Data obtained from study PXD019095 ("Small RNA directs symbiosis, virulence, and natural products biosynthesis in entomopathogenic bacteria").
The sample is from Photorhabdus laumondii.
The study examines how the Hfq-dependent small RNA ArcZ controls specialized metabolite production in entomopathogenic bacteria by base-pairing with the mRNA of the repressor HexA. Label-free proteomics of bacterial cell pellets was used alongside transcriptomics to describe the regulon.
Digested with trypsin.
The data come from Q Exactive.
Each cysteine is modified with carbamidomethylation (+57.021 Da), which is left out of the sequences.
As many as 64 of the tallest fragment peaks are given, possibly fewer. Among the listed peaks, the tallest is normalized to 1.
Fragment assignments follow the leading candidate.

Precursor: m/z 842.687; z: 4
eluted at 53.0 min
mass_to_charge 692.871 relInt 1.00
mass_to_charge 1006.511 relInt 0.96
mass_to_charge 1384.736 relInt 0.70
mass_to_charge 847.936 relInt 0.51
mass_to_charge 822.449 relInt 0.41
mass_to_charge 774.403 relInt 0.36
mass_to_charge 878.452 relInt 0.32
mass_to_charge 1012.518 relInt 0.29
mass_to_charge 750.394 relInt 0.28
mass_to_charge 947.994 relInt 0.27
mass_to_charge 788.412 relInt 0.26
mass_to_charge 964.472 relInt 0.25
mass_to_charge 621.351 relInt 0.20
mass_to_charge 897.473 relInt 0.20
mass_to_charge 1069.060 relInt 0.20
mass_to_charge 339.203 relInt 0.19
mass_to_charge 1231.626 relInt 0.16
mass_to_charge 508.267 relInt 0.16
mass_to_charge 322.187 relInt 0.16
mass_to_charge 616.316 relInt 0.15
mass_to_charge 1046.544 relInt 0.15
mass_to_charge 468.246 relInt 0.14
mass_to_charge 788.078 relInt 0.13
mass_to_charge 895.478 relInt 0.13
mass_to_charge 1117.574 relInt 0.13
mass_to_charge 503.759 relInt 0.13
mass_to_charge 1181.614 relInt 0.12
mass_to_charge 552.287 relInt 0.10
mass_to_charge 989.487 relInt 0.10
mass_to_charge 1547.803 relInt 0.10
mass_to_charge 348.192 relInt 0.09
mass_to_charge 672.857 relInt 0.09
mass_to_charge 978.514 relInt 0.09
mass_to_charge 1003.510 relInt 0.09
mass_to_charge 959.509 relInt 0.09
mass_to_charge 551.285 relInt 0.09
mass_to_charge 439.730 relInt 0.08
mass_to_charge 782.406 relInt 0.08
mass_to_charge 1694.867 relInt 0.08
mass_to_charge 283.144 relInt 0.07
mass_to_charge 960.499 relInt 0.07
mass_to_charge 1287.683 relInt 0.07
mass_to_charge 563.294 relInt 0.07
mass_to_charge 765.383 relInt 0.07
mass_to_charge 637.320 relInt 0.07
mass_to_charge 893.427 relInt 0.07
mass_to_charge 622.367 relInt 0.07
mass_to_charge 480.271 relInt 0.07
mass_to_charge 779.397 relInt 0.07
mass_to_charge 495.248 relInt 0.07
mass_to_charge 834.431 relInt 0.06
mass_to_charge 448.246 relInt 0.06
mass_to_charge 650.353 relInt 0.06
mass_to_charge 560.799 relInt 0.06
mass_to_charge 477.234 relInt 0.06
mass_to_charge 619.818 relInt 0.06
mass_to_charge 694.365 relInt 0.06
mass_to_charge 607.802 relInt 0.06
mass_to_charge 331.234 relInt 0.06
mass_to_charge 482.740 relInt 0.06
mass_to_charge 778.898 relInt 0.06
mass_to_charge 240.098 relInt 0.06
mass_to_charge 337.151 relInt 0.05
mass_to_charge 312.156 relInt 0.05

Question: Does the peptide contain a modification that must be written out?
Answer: No modifications to list.

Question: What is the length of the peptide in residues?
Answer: Residues: 29.

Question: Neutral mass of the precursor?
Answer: A neutral mass of 3366.719 Da follows from (m/z − 1.00728) × 4.

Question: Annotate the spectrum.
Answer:
331.234  y(3)
822.449  y(7)
959.509  y(8)
1046.544  y(9)
1117.574  y(10)
1287.683  y(12)
1384.736  y(13)
692.871  y(13) 2+
1547.803  y(14)
774.403  y(14) 2+
1694.867  y(15)
847.936  y(15) 2+
897.473  y(16) 2+
947.994  y(17) 2+
1012.518  y(18) 2+
1069.060  y(19) 2+
1181.614  y(21) 2+
788.078  y(21) 3+
322.187  b(3)
508.267  b(4)
621.351  b(5)
750.394  b(6)
878.452  b(7)
439.730  b(7) 2+
1006.511  b(8)
503.759  b(8) 2+
552.287  b(9) 2+
1231.626  b(10)
616.316  b(10) 2+
672.857  b(11) 2+
1003.510  y(18)-H2O 2+
989.487  b(8)-NH3
495.248  b(8)-NH3 2+
607.802  b(10)-NH3 2+
778.898  b(13)-H2O 2+
779.397  b(13)-NH3 2+
480.271  a(4)
978.514  a(8)
339.203  internal PQI
348.192  internal TVF
468.246  internal PQIE
477.234  internal ETVF
563.294  internal PGLASH
788.412  y(21) 3+ M+1
960.499  y(8) M+1

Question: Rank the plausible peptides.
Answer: IAHWLEQQPQIETVFYPGLASHPQHELAK
Posterior probability: 99%